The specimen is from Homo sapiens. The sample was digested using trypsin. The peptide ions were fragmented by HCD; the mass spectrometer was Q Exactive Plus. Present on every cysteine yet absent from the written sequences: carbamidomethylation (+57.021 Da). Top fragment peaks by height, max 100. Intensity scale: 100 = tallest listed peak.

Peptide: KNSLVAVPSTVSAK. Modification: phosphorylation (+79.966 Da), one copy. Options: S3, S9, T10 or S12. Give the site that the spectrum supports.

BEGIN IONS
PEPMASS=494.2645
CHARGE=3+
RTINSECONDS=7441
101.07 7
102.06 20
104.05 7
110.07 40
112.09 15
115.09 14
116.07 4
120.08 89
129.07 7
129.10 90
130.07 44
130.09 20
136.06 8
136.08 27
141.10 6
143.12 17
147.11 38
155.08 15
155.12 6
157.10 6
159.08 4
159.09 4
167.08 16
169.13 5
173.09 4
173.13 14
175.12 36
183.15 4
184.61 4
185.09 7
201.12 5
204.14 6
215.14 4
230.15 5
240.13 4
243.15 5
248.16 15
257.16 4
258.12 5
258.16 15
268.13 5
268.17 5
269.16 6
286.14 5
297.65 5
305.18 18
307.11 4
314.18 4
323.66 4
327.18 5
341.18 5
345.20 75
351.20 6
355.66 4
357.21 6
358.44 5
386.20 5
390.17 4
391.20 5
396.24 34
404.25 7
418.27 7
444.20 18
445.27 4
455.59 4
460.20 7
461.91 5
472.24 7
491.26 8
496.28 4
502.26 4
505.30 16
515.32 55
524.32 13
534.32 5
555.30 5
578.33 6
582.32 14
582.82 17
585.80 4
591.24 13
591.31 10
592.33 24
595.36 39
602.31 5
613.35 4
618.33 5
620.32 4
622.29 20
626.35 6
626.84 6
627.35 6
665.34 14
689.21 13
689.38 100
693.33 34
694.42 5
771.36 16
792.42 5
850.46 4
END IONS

The site turns out to be S3: KNS(ph)LVAVPSTVSAK. The evidence from y7(2+) at 345.20, y7 at 689.38 and b6 at 693.33 fits S3 and not S9. Checked against y7(2+) at 345.20, y7 at 689.38 and b6 at 693.33: S3 fits, no fit for T10. With the modification on S3 there is a fit to y7(2+) at 345.20, y7 at 689.38 and b6 at 693.33; with it on S12 there is not.

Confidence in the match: almost certain, 99%
Fragment ions: y7 = 689.38; y1-H2O = 129.10; y7(2+) = 345.20; b6-H3PO4 = 595.36; y1 = 147.11; b6 = 693.33; y6 = 592.33; y1-NH3 = 130.09; b5 = 622.29; y3 = 305.18; y5 = 505.30; a6 = 665.34; b5-H3PO4 = 524.32; PSTVS internal = 472.24; y4 = 404.25; b7-H3PO4 = 694.42; b2 = 243.15; AVP internal = 268.17; PST internal = 286.14; y2-NH3 = 201.12; PST-H2O internal = 268.13